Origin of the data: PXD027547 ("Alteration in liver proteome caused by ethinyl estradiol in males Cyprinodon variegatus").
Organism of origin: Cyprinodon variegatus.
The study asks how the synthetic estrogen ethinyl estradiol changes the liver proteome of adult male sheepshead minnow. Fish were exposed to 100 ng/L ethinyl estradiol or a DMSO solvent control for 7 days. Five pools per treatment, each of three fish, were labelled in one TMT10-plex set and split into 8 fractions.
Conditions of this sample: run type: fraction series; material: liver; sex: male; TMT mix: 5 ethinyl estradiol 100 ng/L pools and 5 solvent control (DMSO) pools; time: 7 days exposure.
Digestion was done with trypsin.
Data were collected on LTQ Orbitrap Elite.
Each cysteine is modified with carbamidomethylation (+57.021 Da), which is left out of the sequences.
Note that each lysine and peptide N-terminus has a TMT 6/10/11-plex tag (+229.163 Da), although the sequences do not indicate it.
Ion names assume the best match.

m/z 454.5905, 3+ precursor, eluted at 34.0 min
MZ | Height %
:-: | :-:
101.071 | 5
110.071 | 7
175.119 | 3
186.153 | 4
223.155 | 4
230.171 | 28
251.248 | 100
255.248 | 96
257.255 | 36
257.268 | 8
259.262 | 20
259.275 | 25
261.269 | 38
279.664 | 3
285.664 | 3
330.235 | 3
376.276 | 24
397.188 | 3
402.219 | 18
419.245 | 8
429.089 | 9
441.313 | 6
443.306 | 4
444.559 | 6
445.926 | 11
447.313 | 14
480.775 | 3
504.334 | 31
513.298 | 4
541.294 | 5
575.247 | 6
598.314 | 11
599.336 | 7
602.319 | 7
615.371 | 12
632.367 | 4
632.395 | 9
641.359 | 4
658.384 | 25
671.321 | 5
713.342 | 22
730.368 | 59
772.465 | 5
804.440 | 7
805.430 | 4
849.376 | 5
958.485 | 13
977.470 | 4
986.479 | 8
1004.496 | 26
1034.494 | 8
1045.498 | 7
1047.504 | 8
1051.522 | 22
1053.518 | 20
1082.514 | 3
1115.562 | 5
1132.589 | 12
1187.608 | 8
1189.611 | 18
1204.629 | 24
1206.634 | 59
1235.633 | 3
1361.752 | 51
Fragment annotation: 376.28 [y1]; 447.31 [y2]; 504.33 [y3]; 632.40 [y4]; 804.44 [y6]; 480.78 [y7++]; 402.22 [b2]; 279.66 [b3++]; 730.37 [b5]; 986.48 [b8]; 615.37 [y4-NH3]; 541.29 [b3-NH3]; 598.31 [b4-NH3]; 713.34 [b5-NH3]; 958.49 [a8]; 1361.75 [precursor]; 101.07 [imm Q]; 230.17 [intact tag]
Suggested sequence: GDRGDQGAK
Estimated probability: 99%
Chemical formula: C50[13C]8H98N16[15N]2O19
Monoisotopic mass: 1360.7465 Da
Mass error: +2.3 ppm
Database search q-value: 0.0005